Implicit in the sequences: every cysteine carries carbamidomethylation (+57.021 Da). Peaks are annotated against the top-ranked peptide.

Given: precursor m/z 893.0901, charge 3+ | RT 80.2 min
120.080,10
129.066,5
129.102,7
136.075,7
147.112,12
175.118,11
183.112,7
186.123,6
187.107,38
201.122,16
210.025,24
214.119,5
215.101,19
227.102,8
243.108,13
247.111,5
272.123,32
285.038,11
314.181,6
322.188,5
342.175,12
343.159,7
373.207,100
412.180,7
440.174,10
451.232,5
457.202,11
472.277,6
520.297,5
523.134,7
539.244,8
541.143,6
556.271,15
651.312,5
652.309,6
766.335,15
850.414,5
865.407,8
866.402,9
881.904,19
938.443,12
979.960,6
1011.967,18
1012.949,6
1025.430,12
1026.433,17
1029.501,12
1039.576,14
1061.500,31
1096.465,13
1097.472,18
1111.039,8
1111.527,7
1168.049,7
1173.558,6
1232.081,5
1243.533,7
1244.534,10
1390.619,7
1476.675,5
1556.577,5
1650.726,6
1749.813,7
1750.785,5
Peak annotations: 147.112 (y1 +K), 373.207 (y3 +PE), 187.107 (y3^2), 472.277 (y4 +V), 850.414 (y7 +CFA), 1173.558 (y10 +HSV), 1476.675 (y13 +SSE), 881.904 (y16^2 +SQA), 938.443 (y17^2 +I), 1011.967 (y18^2 +M[+15.9949]), 1061.500 (y19^2 +V), 1111.039 (y20^2 +V), 1168.049 (y21^2 +N), 1232.081 (y23^2 +GA), 215.101 (b2 +DV), 272.123 (b3 +G), 343.159 (b4 +A), 457.202 (b5 +N), 556.271 (b6 +V), 129.102 (y1-H2O), 979.960 (y18-CH4SO^2), 1029.501 (y19-CH4SO^2), 440.174 (b5-NH3), 539.244 (b6-NH3), 129.066 (int GA), 183.112 (int IS-H2O), 186.123 (int NV-CO), 201.122 (int IS), 214.119 (int NV), 227.102 (int PE), 243.108 (int GAN), 247.111 (int VM[+15.9949]), 342.175 (int VGAN), 120.080 (immonium F)
ID: DVGANVVM[+15.9949]ISQASSEHSVCFAVPEK (almost certain)
Chemical formula: C113H181N31O40S2
Monoisotopic mass: 2676.2524 Da
Precursor mass error: -1.4 ppm
Share of listed intensity explained: 64%
Cleavages seen: 14 of 24
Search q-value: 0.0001
Protein: ACT domain-containing protein (AXG93_3491s1010, A0A176VPN1)
Residues: 453-477
Protein's organism: Marchantia polymorpha
Order not fixed by the main ion series: D1-V2, S10-A12, S13-E15, H16-V18, C19-A21, P23-E24

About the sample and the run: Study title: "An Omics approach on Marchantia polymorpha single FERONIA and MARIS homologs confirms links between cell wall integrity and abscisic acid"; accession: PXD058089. The sample was prepared from Marchantia polymorpha. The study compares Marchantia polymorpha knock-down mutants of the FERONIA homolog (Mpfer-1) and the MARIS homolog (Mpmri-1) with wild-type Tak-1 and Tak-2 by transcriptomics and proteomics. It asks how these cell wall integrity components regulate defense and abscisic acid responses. Experimental condition: run type: fraction series; material: thallus with rhizoids; pooled conditions: Tak-1, Tak-2, Mpfer-1, Mpmri-1; extract: strong cation exchange fractionation; fraction: SCX fraction 6. Digestion: trypsin. For these measurements the instrument was Q Exactive Plus and fragmentation was done by HCD.